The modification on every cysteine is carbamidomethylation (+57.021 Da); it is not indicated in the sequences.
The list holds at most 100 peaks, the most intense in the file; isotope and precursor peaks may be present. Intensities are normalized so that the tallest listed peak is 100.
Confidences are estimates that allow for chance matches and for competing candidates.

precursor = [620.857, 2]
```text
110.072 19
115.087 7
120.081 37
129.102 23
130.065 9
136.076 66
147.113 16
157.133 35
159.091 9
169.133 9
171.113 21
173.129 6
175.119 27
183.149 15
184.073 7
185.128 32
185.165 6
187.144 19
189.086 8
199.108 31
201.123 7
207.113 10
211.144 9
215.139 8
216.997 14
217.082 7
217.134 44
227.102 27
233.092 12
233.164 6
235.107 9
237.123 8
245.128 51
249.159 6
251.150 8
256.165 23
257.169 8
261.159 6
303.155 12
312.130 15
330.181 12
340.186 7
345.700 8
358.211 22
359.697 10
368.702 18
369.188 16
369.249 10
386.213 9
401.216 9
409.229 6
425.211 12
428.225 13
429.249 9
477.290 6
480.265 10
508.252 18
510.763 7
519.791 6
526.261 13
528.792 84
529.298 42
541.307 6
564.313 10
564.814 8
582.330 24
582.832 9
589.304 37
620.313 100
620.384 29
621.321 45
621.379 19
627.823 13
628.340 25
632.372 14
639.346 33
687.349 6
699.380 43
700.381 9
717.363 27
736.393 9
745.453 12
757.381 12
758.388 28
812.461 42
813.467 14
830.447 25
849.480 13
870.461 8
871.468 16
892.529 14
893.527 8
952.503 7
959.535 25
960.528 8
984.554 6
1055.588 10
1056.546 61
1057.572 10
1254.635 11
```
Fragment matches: y10++ 528.792, y7 699.380, y10++ isotope 529.298, y8 812.461, F immonium 120.081, a2 157.133, b2 185.128, y6 628.340, y9 959.535, y1-H2O 129.102, int(PFL) 358.211, H immonium 110.072, y1 147.113, y8 isotope 813.467, y4 428.225, y9++ 480.265, y11++ 564.313, y7 isotope 700.381, b4 429.249, y11++ isotope 564.814, y10-H2O++ 519.791, y5 541.307
First choice: IAPFLASIGSHK
Reliability: secure
PTMs: none; Cleavages seen: 9 of 11; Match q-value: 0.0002; Taxon: Phaffia rhodozyma
Probable second peptide in the scan: AIALIAEGVPER [z=2] - y1 175.119, b3 256.165, b4 369.249, y3 401.216, y7 757.381, y8 870.461

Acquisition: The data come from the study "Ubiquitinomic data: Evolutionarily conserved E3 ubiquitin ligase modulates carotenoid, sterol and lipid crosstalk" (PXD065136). Taxonomy: Phaffia rhodozyma. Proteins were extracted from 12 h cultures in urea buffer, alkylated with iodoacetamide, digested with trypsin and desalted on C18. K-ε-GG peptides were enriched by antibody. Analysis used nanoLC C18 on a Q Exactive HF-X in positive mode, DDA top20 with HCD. Sample details: strain: CBS 6938; genotype: wild type; material: cells; time: 12 h culture; extract: K-ε-GG ubiquitin remnant peptide enrichment. Digestion protease: trypsin. Recorded with HCD fragmentation (instrument: Q Exactive HF-X).